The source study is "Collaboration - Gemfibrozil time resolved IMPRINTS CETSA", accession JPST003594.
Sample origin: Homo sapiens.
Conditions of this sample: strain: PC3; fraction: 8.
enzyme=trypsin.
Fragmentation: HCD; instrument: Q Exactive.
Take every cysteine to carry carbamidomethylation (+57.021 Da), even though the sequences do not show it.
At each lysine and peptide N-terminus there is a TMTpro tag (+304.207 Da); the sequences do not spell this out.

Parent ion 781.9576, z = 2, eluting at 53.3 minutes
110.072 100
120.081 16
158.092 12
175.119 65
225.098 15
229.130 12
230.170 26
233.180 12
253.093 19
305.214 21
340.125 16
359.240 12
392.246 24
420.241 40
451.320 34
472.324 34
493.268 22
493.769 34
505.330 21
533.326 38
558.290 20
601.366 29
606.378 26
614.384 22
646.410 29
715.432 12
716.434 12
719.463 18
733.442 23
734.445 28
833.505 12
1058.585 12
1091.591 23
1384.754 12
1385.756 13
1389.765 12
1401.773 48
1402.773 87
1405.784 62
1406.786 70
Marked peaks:
y1	175.12
y4	472.32
y5	601.37
b3	606.38
b1	392.25
b7	1091.59
tag ion	305.21
b2	505.33
b4	719.46
y9	1058.59
b5	833.51
y3	359.24
y2-NH3	229.13
y1-NH3	158.09
Best hit: SLTLNEEILAR
Reliability: 0.99
PTMs: only the fixed ones
Theoretical neutral mass: 1561.9000 Da
Share of listed intensity explained: 28%
Cleavages seen: 9 of 10
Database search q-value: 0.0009
Protein match: Calpain-2 catalytic subunit (CAPN2, P17655)
Protein positions: 113-123
Measured neutral mass: 1561.901 Da
Peptide ends: one end was not made by the enzyme
Residues the ladder does not order: L9-A10